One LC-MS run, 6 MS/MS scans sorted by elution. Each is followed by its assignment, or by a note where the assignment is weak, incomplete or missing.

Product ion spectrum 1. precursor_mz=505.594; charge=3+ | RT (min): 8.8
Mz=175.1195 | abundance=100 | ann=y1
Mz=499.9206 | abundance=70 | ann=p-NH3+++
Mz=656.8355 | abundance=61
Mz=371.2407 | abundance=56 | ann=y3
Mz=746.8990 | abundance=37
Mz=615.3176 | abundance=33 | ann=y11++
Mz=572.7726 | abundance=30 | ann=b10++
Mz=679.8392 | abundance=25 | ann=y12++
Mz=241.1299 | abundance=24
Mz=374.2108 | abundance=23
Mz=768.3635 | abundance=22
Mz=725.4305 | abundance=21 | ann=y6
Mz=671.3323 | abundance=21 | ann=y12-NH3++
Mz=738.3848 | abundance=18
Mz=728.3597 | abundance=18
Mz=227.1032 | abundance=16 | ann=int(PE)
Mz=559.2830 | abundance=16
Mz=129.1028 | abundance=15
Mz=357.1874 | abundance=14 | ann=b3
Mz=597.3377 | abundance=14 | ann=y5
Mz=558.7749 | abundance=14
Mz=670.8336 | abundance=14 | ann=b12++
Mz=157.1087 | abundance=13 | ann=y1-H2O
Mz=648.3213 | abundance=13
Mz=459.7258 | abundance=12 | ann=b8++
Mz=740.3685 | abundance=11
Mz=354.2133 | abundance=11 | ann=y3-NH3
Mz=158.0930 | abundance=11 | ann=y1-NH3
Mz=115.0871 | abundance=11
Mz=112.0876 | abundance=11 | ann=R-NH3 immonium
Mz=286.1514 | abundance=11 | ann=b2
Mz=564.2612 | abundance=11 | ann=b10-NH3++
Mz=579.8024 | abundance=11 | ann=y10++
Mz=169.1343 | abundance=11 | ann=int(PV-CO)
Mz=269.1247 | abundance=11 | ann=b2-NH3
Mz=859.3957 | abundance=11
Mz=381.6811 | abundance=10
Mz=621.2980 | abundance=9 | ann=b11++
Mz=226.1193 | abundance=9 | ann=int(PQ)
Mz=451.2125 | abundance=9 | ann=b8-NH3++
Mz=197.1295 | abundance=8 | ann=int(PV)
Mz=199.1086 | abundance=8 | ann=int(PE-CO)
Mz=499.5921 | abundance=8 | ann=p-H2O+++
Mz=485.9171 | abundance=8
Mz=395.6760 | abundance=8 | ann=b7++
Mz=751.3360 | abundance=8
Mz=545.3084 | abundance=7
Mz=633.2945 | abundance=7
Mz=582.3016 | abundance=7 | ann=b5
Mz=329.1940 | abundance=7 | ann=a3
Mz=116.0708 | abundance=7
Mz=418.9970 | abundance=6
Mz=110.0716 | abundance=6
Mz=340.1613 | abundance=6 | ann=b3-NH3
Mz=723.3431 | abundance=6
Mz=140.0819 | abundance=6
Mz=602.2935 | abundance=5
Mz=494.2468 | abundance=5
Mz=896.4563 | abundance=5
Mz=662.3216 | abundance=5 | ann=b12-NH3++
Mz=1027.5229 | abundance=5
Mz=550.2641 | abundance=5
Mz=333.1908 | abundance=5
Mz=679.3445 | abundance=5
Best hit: REAPQGEKPEPVR with a sodium ion in place of a proton (+21.982 Da) (unlocalised)
Confidence: fairly high, 90%

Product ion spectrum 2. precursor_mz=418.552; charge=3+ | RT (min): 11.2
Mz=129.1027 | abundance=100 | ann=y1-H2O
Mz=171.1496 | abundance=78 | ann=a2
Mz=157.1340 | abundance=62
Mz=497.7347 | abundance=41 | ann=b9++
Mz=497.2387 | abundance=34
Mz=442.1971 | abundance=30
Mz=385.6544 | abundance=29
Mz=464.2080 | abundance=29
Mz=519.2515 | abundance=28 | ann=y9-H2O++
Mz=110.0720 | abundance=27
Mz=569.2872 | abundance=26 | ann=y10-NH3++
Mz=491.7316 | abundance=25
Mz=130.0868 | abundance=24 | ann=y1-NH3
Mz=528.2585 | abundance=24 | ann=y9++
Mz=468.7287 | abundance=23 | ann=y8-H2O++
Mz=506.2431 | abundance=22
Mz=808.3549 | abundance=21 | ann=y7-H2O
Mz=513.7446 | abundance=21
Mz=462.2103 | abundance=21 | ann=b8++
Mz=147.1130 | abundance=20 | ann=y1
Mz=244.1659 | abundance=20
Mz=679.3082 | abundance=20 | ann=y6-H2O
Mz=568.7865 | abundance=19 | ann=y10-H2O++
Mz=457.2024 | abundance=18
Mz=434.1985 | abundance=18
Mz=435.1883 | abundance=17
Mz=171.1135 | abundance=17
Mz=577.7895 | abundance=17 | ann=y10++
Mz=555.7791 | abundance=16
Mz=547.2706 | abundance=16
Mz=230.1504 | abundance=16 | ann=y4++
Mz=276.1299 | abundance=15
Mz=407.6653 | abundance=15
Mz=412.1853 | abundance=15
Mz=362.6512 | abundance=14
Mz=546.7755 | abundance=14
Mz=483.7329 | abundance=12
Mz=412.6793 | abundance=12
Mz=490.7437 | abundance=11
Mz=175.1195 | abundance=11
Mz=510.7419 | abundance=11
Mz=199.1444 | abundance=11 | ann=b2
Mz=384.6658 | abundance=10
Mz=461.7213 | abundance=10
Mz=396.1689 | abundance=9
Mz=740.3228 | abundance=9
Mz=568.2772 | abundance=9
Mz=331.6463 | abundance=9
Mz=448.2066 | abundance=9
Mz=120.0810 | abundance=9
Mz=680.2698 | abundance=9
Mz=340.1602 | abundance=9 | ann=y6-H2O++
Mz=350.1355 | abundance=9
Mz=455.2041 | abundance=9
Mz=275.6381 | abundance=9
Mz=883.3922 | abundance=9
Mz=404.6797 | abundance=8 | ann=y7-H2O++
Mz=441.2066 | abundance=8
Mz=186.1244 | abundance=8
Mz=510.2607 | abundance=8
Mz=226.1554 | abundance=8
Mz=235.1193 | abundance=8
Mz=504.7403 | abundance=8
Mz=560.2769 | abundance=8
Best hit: VVTKEEAQAIK with a calcium ion in place of two protons (+37.947 Da); the site is not settled
Confidence: fairly high, 90%

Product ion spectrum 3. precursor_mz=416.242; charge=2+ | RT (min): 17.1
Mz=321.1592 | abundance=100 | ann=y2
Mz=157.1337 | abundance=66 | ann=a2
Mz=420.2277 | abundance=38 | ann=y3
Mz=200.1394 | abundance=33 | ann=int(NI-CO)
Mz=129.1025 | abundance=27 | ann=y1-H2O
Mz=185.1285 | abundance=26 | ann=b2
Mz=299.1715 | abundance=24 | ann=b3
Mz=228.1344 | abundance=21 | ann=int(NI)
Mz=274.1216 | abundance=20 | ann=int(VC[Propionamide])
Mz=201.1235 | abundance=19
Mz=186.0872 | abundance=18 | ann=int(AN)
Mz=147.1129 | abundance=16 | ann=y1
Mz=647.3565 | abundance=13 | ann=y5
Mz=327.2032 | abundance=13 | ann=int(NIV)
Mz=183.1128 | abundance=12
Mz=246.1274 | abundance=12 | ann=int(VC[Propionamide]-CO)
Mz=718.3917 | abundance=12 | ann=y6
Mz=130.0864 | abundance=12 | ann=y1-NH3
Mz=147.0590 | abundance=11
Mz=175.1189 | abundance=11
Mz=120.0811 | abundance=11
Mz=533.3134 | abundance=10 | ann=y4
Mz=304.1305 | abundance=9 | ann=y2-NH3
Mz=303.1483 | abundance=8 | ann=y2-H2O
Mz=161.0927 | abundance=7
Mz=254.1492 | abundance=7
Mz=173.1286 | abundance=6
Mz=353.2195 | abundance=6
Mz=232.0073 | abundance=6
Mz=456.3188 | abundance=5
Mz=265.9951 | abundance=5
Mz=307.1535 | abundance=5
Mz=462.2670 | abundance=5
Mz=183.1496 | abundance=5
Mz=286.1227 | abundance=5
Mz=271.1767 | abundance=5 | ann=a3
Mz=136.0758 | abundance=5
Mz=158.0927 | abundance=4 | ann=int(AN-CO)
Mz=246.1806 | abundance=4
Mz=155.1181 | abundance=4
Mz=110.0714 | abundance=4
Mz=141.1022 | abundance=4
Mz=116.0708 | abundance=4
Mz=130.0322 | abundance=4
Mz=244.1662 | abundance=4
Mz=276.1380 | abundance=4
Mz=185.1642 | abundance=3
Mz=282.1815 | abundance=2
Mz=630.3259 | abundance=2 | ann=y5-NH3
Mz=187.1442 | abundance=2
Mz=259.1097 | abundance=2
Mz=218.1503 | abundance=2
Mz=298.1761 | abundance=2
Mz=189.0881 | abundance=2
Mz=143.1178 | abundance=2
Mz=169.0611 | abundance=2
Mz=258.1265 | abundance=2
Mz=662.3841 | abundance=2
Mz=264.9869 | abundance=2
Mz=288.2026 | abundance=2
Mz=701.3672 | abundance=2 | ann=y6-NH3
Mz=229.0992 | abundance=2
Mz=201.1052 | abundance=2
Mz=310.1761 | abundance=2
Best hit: LANIVC[Propionamide]K
Confidence: medium, 75%

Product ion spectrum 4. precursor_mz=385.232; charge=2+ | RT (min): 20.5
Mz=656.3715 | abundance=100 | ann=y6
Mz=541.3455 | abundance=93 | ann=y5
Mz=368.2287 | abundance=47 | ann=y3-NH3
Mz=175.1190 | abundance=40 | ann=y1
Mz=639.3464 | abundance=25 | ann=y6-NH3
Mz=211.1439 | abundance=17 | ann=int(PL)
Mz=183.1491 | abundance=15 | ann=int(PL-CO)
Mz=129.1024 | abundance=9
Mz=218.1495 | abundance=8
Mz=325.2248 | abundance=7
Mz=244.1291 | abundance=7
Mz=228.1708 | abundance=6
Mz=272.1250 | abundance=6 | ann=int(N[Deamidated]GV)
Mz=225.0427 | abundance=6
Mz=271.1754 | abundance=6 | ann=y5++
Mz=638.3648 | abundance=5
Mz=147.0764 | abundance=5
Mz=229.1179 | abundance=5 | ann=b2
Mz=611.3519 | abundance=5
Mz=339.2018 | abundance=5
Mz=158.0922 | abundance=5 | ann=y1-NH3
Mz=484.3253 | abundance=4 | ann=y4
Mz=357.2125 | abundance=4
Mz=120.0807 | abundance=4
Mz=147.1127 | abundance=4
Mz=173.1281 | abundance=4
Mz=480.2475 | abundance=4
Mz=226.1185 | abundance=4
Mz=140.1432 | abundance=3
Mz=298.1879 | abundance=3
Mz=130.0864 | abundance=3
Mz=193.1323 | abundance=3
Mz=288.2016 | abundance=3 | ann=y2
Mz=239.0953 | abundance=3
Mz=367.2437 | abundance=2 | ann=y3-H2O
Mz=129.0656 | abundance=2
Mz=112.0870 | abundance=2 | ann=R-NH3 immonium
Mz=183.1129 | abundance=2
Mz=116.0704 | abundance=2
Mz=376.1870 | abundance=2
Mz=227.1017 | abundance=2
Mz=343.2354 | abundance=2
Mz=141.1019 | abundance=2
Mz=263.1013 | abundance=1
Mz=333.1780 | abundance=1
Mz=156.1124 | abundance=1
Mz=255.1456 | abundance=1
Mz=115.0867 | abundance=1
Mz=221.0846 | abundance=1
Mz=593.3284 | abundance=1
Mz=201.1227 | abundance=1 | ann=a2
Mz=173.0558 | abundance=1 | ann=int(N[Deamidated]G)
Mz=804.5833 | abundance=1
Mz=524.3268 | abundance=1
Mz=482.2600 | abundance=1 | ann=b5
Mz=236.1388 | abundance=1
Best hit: IN[Deamidated]GVPLR
Confidence: high, 99%
Molecular formula: C34H60N10O10
Monoisotopic mass: 768.4494 Da

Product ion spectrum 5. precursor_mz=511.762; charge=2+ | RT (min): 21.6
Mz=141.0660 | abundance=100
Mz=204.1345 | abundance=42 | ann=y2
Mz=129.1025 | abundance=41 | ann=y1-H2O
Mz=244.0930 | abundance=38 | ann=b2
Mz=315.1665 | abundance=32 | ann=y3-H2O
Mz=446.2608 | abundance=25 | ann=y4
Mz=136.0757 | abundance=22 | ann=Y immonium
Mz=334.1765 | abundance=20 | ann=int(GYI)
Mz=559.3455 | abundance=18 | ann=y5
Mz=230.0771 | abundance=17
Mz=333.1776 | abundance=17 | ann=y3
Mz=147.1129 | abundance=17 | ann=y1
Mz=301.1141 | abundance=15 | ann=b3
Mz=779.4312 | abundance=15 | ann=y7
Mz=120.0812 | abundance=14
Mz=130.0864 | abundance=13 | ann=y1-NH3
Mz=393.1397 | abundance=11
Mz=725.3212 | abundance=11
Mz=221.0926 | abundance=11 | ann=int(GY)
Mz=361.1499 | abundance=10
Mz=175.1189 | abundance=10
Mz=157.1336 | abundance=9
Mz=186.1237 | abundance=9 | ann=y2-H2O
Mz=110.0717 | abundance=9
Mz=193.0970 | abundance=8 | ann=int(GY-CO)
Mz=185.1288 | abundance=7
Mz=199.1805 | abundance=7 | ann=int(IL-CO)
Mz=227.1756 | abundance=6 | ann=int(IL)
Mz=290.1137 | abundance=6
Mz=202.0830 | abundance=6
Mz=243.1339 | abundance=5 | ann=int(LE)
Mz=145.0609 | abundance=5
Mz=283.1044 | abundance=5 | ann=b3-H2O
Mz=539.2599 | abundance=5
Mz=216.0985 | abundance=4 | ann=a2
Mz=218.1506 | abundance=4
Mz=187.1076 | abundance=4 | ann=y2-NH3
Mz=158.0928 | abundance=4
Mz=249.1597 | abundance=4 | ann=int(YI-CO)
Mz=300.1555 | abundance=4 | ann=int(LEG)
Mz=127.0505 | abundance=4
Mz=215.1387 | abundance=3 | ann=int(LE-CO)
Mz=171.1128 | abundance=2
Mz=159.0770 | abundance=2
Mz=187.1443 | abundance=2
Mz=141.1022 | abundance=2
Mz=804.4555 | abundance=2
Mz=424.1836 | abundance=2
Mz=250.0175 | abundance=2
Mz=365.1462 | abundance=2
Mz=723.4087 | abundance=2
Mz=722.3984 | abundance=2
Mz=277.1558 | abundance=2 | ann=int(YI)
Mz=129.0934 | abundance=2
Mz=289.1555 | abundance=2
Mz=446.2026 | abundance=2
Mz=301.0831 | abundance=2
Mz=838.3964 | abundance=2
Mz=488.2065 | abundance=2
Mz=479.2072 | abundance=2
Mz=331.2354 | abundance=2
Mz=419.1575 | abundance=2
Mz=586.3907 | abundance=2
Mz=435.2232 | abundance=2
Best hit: [Carbamidomethyl]-ADGYILEGK
Confidence: low, 40%
Alternatives: AD[Carbamidomethyl]GYILEGK, very low, 35%
The site of the modification is ambiguous.

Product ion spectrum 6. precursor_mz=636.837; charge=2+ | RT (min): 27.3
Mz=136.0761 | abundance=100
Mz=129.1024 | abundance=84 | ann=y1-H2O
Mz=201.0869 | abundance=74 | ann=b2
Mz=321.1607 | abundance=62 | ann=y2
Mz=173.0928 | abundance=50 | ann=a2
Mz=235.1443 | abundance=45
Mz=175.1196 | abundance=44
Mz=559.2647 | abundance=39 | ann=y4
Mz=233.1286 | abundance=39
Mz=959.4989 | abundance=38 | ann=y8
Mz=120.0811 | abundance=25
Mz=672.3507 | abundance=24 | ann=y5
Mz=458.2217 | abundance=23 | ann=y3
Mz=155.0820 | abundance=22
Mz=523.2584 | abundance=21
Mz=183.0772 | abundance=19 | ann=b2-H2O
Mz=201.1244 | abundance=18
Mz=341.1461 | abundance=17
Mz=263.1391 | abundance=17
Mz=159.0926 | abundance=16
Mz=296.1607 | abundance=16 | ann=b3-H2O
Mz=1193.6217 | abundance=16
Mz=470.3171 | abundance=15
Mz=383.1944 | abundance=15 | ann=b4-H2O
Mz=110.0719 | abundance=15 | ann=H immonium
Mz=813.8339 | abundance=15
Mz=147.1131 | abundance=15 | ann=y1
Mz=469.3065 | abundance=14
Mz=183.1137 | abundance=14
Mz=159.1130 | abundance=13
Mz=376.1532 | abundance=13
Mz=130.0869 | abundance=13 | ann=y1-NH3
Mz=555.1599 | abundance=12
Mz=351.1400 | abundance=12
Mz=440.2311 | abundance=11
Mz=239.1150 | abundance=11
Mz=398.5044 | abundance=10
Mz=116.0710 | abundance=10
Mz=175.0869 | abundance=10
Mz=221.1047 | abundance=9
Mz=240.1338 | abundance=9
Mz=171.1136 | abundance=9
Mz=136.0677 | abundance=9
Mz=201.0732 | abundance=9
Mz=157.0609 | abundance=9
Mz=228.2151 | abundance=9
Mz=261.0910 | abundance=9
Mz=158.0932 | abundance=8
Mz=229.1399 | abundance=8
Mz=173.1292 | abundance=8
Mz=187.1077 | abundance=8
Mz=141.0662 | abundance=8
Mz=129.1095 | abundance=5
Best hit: EAISSIITHC[Propionamide]K
Confidence: fairly high, 90%
Molecular formula: C54H93N15O18S
Monoisotopic mass: 1271.6544 Da

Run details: The sample was sourced from Arabidopsis thaliana. The proteins underwent trypsin digestion. Fragmentation = HCD.